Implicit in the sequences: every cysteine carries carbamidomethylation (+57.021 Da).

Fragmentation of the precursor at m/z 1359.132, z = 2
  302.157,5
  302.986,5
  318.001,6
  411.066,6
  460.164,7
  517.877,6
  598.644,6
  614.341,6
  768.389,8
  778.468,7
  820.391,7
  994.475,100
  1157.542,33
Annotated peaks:
768.389 y7
994.475 y9 +PE
1157.542 y10 +Y
460.164 b4
Putative peptide: ENSEILSGSWSEQLYPEGTQATYK, probability 60%
Neutral mass: 2716.249 Da

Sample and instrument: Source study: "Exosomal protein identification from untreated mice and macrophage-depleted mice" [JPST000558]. The sample was prepared from Mus musculus. Sample details: material: plasma-derived exosomes; treatment: macrophage depletion. The proteins were cleaved with trypsin. For these measurements the instrument was Q Exactive.